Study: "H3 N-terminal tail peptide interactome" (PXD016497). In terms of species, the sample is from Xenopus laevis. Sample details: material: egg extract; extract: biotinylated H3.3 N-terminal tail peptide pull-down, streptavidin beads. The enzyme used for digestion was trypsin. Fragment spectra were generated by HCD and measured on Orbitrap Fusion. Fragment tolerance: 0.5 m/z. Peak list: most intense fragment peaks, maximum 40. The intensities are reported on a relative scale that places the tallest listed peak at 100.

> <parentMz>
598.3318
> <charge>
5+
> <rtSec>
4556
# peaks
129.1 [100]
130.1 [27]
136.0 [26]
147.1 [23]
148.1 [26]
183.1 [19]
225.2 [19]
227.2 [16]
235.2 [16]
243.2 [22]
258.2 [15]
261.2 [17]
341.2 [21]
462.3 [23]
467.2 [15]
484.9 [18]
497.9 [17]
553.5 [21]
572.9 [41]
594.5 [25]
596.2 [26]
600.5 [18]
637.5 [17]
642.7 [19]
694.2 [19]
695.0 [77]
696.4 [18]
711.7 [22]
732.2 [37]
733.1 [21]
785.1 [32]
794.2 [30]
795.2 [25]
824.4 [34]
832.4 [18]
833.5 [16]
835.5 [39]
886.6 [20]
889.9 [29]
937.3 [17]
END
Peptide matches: {"SHLEEVVLGLLKTPAQYDAHELRGAIK": "99%"}
Mods: none; Formula: C134H219N37O40; Calculated monoisotopic mass: 2986.6240 Da; Bond coverage: 11 of 26; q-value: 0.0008; Order taken from the database: S1-E4, L8-K12, P14-Q16, Y17-D18, H20-G24, A25-I26
Peaks accounted for:
- 129.1: y1-H2O
- 136.0: immonium Y
- 147.1: y1
- 225.2: b2 or b4-H2O++
- 462.3: y8++
- 467.2: b4
- 497.9: y9++
- 572.9: b16+++
- 596.2: b5
- 695.0: b6
- 732.2: y20+++
- 785.1: y14++
- 794.2: b7 or b15++
- 835.5: y15++
- 886.6: b24+++